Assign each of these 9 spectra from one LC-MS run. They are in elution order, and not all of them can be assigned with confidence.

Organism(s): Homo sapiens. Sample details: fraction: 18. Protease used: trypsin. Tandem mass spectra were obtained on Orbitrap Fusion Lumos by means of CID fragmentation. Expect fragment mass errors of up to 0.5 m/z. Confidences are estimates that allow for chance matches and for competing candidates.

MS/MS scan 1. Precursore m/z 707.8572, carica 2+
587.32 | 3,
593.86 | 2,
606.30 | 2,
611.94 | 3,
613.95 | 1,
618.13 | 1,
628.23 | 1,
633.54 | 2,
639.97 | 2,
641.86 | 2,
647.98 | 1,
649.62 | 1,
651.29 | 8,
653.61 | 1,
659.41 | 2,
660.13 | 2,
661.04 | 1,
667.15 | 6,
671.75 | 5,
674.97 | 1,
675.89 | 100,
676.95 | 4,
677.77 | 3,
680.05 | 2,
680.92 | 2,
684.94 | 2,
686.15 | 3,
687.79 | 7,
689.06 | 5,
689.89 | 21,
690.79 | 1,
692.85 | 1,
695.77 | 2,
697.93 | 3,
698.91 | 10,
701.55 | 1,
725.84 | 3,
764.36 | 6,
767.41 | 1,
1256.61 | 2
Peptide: (tmt)-TSC(cam)ADM(ox)QK(tmt)
Probability correct: 0.90
Chemical formula: C51[13C]8H101N13[15N]2O20S2; Matched intensity: 10%; Protein: Chromosome-associated kinesin KIF4A (KIF4A, O95239); Protein positions: 893-900
What each peak is: 651.29 is y3 | 698.91 is precursor-H2O(2+) | 764.36 is b5

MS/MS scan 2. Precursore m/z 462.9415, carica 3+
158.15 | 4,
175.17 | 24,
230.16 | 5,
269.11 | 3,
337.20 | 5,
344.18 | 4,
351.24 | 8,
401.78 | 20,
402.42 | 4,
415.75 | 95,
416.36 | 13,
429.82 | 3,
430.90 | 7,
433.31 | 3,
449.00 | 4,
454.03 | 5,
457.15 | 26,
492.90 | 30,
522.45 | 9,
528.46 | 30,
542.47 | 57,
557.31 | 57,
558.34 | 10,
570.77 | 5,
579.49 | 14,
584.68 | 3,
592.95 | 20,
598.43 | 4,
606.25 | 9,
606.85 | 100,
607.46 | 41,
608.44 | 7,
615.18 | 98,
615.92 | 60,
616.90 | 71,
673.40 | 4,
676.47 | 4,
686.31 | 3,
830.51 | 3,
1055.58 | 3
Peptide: (tmt)-NK(tmt)EPGVER
Probability correct: 0.99
Chemical formula: C54[13C]8H105N15[15N]2O18; Matched intensity: 50%; Protein: Breast cancer type 1 susceptibility protein (BRCA1, P38398); Protein positions: 1488-1495
What each peak is: 158.15 is y1-NH3 | 175.17 is y1 | 344.18 is b1 | 351.24 is b2(2+) | 415.75 is b3(2+) | 457.15 is precursor-H2O(3+) | 492.90 is b5(2+) | 522.45 is y7(2+) | 542.47 is b6(2+) | 557.31 is y5 | 558.34 is y5 iso1 | 606.85 is b7(2+) | 673.40 is a2 | 686.31 is y6 | 830.51 is b3

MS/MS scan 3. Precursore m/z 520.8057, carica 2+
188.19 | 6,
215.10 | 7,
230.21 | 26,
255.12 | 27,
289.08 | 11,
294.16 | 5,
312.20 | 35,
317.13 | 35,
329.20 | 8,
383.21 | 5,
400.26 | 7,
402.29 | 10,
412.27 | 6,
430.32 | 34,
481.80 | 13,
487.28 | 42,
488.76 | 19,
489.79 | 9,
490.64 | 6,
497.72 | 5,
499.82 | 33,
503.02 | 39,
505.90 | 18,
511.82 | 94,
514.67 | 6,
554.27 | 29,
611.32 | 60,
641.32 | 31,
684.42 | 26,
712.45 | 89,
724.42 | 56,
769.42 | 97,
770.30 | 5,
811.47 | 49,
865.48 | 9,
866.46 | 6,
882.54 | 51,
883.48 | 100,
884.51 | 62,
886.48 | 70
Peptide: (tmt)-SLGPGAGPR
Probability correct: 0.99
Chemical formula: C42[13C]4H78N13[15N]O13; Matched intensity: 54%; Protein: Endonuclease III-like protein 1 (NTHL1, P78549); Protein positions: 14-22
What each peak is: 255.12 is y2-NH3 | 289.08 is a1 | 317.13 is b1 | 329.20 is y3 | 383.21 is y4-NH3 | 400.26 is y4 | 402.29 is a2 | 412.27 is b2-H2O | 430.32 is b2 | 487.28 is b3 | 511.82 is precursor-H2O(2+) | 554.27 is y6 | 611.32 is y7 | 641.32 is b5 | 684.42 is a6 | 712.45 is b6 | 724.42 is y8 | 769.42 is b7 | 770.30 is b7 iso1 | 866.46 is b8

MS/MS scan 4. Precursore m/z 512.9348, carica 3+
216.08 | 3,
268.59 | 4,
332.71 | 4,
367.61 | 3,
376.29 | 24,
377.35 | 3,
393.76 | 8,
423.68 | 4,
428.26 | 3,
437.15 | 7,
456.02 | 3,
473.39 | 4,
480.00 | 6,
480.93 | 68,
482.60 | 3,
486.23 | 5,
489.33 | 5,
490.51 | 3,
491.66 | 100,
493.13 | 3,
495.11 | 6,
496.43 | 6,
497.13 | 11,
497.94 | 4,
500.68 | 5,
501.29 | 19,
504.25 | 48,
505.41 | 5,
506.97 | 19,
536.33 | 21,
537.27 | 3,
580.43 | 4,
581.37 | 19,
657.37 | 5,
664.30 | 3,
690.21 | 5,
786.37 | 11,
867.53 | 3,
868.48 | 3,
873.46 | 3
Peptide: (tmt)-QMPAESQC(cam)K(tmt)
Probability correct: 0.99
Chemical formula: C58[13C]8H111N15[15N]2O20S2; Matched intensity: 32%; Protein: Ankyrin repeat domain-containing protein 50 (ANKRD50, Q9ULJ7); Protein positions: 1321-1329
What each peak is: 332.71 is y3(2+) | 376.29 is y1 | 377.35 is y1 iso1 | 393.76 is b5(2+) | 428.26 is b6-H2O(2+) | 489.33 is b2 | 501.29 is b7(2+) | 506.97 is precursor-H2O(3+) | 536.33 is y2 | 537.27 is y2 iso1 | 581.37 is b8(2+) or y8-H2O(2+) | 657.37 is b4 | 664.30 is y3 | 786.37 is b5 | 873.46 is b6

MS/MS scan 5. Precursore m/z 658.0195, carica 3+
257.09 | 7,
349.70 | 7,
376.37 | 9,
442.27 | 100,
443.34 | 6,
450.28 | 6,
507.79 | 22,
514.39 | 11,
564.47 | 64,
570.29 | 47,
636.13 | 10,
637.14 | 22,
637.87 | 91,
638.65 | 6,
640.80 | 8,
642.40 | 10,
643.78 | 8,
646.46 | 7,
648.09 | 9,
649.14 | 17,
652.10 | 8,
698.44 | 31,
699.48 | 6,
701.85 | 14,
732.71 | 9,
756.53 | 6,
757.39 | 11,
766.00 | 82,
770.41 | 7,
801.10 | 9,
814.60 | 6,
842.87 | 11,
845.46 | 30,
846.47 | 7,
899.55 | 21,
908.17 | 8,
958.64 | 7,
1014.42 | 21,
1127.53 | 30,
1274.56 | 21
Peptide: (tmt)-NAVQQEDLFQQPGLR
Probability correct: 0.99
Chemical formula: C83[13C]4H139N24[15N]O27; Matched intensity: 82%; Protein: Type II inositol 1,4,5-trisphosphate 5-phosphatase (INPP5B, P32019); Protein positions: 843-857
What each peak is: 349.70 is y6(2+) | 442.27 is y4 | 443.34 is y4 iso1 | 450.28 is b6(2+) | 507.79 is b7(2+) | 514.39 is b3 | 564.47 is b8(2+) | 570.29 is y5 | 637.87 is b9(2+) | 642.40 is b4 | 652.10 is precursor-H2O(3+) | 698.44 is y6 | 699.48 is y6 iso1 | 701.85 is b10(2+) | 766.00 is b11(2+) | 770.41 is b5 | 814.60 is b12(2+) | 842.87 is b13(2+) | 845.46 is y7 | 846.47 is y7 iso1 | 899.55 is b6 or b14(2+) | 958.64 is y8 | 1014.42 is b7 | 1127.53 is b8 | 1274.56 is b9

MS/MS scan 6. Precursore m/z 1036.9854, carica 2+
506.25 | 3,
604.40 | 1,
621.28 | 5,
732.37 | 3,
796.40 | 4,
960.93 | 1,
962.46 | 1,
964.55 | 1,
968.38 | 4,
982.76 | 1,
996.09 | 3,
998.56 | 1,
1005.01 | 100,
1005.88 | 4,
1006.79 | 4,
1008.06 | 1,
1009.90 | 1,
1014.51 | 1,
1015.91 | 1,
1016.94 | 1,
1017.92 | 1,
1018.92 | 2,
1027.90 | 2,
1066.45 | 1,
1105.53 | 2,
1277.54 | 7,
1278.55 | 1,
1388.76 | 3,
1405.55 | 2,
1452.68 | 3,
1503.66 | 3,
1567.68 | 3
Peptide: (tmt)-AM(ox)GYQPLVTMDDAMER
Probability correct: 0.90
Chemical formula: C84[13C]4H142N21[15N]O29S3; Matched intensity: 21%; Protein: Sterol-4-alpha-carboxylate 3-dehydrogenase, decarboxylating (NSDHL, Q15738); Protein positions: 346-361
What each peak is: 506.25 is y4 | 621.28 is y5 | 796.40 is b5 | 968.38 is y8 | 1027.90 is precursor-H2O(2+) | 1105.53 is b8 | 1277.54 is y11 | 1278.55 is y11 iso1 | 1405.55 is y12 | 1452.68 is b11 | 1567.68 is b12

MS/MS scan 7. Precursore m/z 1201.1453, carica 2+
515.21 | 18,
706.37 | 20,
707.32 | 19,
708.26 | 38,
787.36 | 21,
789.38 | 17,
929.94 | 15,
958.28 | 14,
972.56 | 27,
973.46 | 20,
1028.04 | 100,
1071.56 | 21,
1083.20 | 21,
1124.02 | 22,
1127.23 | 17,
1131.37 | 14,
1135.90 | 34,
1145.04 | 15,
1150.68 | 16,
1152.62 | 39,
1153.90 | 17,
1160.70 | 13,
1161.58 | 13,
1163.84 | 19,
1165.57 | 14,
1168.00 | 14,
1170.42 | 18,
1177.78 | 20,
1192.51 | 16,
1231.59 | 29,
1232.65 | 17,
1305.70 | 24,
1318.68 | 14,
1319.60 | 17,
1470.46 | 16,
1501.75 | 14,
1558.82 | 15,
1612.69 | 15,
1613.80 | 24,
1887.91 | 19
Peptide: (tmt)-MVGGGGVGGGLLENANPLIYQR
Probability correct: 0.60
What each peak is: 787.36 is b7 | 789.38 is y6 | 958.28 is b10 | 1071.56 is b11 | 1612.69 is b16

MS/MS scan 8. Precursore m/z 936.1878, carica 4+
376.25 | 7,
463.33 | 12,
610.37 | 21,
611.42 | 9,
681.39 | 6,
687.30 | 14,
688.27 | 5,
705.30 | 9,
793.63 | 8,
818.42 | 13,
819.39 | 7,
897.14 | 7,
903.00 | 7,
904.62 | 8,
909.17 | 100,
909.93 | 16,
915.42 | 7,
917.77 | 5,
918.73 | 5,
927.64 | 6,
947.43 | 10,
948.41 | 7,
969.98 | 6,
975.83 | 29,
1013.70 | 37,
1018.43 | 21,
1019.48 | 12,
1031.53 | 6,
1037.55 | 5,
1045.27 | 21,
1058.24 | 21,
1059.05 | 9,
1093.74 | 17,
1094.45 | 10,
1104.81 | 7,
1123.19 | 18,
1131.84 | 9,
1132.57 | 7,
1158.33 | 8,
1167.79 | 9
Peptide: (ac)-M(ox)ELDSALEAPSQEDSNLSEELSHSAFGQAFSK(tmt)
Probability correct: 0.90
Chemical formula: C156[13C]4H246N39[15N]O61S; Matched intensity: 55%; Protein: TELO2-interacting protein 2 (TTI2, Q6NXR4); Protein positions: 1-32
What each peak is: 376.25 is y1 | 463.33 is y2 | 610.37 is y3 | 611.42 is y3 iso1 | 681.39 is y4 | 687.30 is b6-H2O | 688.27 is b6-H2O iso1 | 705.30 is b6 | 818.42 is b7 | 819.39 is b7 iso1 | 909.17 is y23(3+) | 927.64 is y15(2+) | 947.43 is b8 | 948.41 is b8 iso1 | 1013.70 is y7 | 1018.43 is b9 | 1019.48 is b9 iso1

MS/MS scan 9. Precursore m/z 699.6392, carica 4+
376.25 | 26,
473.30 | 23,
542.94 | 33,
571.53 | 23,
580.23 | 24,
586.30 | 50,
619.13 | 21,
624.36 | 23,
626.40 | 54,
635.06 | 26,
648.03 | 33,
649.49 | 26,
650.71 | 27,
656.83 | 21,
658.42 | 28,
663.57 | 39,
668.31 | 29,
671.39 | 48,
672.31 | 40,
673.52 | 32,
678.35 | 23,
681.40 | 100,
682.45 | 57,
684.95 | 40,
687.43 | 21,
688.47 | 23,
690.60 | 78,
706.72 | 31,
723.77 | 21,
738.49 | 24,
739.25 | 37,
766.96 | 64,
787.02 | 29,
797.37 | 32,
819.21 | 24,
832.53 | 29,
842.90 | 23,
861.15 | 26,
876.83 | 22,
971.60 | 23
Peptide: (tmt)-AALIM(ox)QVLQLTADQIAMLPPEQR
Probability correct: 0.55
Competing matches: (tmt)-AALIMQVLQLTADQIAM(ox)LPPEQR (prob. 0.05)
What each peak is under the best match: 626.40 is y5 | 649.49 is y11(2+) | 684.95 is y12(2+) | 739.25 is y6